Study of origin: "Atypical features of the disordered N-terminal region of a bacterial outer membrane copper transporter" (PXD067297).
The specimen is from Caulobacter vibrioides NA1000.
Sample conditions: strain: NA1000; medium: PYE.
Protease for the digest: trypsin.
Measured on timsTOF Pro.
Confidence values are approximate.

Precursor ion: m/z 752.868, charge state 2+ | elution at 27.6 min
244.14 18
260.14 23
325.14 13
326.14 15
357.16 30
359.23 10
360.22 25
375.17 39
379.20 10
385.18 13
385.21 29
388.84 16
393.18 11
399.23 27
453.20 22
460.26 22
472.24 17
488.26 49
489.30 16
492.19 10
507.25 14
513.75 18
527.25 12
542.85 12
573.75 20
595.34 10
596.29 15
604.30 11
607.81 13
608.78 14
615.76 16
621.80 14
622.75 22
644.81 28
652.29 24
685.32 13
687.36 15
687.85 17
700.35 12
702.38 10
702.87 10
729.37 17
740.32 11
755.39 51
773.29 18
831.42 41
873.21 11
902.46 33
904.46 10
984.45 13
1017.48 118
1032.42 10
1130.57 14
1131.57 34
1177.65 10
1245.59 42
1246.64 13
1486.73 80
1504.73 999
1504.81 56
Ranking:
#1 MKDLN[Deamidated]ANDLEAAAK	50%
#2 MKDLN[Deamidated]ANDIEAAAK	50%
I/L variants: identical fragment masses.
Precursor neutral mass: 1503.721 Da
Labelled peaks (best match): b2 260.14, b3-18 357.16, y4 360.22, b3 375.17, a4 460.26, y5-17 472.24, b4 488.26, b11^2 608.78, y13^2 687.36, y7-17 700.35, y8 831.42, y9 902.46, y10 1017.48, y11 1130.57, y12 1245.59, parent 1504.73